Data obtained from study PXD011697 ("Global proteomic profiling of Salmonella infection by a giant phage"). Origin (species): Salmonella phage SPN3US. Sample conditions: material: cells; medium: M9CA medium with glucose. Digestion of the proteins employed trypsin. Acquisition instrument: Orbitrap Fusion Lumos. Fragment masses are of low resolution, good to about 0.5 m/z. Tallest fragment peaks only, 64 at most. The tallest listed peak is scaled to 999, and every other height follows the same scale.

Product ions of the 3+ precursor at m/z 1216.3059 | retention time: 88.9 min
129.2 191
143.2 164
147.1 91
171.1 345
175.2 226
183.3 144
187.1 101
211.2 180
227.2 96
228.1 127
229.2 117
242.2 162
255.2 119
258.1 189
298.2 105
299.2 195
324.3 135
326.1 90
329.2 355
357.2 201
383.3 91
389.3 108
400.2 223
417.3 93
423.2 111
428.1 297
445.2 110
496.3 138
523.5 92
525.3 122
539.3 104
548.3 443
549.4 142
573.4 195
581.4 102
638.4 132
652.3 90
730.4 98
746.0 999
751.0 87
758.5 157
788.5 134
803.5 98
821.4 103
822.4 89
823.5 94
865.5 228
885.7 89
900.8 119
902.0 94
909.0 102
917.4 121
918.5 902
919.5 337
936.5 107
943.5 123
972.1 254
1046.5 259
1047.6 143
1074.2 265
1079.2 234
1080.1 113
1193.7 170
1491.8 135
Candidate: VAAGEPLLAQQHIEGHYQVDPSLFKPSADFLLR
Estimated probability: 0.99
Mods: none | Formula: C167H256N44O48 | Share of listed intensity explained: 54% | Measured neutral mass: 3645.896 Da
Fragment annotation:
171.1  b2
175.2  y1
242.2  b3
299.2  b4
383.3  y3-H2O
400.2  a5
428.1  b5
525.3  b6
548.3  y4
549.4  y4+i
638.4  b7
746.0  y13²⁺
803.5  y14²⁺ or y7-H2O
821.4  y7
917.4  y16²⁺
918.5  y8
919.5  y8+i
972.1  b18²⁺ or b27³⁺
1046.5  y9
1047.6  y9+i
1074.2  y28³⁺
1079.2  b20²⁺
1193.7  y10